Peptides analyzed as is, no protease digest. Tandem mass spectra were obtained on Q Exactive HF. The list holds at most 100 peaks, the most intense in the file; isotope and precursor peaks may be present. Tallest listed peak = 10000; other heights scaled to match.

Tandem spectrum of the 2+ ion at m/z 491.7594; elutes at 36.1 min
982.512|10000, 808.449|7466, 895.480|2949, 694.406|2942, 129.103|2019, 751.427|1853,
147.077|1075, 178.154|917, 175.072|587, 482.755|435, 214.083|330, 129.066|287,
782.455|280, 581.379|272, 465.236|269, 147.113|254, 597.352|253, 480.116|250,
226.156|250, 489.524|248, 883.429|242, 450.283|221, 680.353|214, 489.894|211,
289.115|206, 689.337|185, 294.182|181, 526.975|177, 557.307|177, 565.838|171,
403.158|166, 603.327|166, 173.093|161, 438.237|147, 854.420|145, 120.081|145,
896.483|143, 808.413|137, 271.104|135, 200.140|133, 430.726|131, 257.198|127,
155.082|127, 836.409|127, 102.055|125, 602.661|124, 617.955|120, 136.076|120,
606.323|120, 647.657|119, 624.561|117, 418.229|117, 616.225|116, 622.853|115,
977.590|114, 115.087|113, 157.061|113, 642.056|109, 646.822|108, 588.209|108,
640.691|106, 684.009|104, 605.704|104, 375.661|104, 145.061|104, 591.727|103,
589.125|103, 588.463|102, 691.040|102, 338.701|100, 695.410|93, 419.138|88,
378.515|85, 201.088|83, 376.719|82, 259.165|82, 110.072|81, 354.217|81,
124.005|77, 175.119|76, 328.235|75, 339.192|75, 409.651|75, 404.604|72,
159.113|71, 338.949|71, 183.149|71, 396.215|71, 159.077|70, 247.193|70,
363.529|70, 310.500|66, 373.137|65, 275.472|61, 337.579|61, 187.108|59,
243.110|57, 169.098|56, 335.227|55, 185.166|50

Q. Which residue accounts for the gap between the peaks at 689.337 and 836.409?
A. Measured gap 147.072 versus residue mass 147.068: a match to phenylalanine (F).

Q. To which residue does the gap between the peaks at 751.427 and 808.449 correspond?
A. Taking the difference yields 57.022, in agreement with glycine (G), residue mass 57.021.

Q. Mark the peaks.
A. 147.113 = y1 +K, 294.182 = y2 +F, 450.283 = y3 +R, 597.352 = y4 +F, 694.406 = y5 +P, 751.427 = y6 +G, 808.449 = y7 +G, 895.480 = y8 +S, 175.072 = b2 +SS, 289.115 = b4 +GG, 689.337 = b7 +PFR, 836.409 = b8 +F, 129.103 = y1-H2O, 339.192 = y5-NH3^2, 396.215 = y7-NH3^2, 157.061 = b2-H2O, 214.083 = b3-H2O, 271.104 = b4-H2O, 147.077 = a2, 808.413 = a8, 482.755 = precursor-H2O^2, 982.512 = precursor, 145.061 = internal SG, 155.082 = internal GP, 120.081 = imm(F), 695.410 = y5 iso1, 896.483 = y8 iso1

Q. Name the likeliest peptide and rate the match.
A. SSGGPFRFK
How sure: 99%